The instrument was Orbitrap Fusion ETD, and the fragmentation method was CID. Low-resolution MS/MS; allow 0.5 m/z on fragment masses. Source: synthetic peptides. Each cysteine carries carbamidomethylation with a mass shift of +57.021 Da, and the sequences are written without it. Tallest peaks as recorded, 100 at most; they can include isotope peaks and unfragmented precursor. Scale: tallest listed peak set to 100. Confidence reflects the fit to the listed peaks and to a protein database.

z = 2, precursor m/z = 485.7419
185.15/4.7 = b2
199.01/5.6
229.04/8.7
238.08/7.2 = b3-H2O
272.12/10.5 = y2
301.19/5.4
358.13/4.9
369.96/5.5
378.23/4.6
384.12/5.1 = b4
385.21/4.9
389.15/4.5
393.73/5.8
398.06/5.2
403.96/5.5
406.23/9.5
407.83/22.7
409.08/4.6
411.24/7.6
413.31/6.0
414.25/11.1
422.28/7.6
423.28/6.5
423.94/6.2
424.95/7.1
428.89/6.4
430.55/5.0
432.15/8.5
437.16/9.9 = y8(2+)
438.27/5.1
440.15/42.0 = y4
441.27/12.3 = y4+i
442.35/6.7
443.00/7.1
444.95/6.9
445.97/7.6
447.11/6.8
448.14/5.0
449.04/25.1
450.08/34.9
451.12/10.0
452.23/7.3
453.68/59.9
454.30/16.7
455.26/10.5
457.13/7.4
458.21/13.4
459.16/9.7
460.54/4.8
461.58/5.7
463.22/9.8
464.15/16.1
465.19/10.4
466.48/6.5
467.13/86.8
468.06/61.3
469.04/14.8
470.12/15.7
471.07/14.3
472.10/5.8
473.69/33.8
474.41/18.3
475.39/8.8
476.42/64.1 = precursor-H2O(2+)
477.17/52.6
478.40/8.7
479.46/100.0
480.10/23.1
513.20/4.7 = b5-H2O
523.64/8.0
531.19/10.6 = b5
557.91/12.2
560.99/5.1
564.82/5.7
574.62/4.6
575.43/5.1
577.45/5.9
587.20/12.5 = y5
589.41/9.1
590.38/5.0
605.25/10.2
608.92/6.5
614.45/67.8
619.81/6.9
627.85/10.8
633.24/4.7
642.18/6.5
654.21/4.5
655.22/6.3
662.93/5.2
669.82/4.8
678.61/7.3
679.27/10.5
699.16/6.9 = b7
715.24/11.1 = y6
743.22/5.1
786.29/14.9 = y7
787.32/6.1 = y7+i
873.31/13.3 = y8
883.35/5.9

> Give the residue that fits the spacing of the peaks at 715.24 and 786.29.
The distance between the peaks is 71.05, which fits the residue mass of alanine (A), 71.04.

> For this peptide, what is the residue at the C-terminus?
That is arginine (R).

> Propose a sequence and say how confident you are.
PSAQM[Oxidation]PAPR (confidence 99%)

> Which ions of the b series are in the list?
b2, b4, b5 and b7.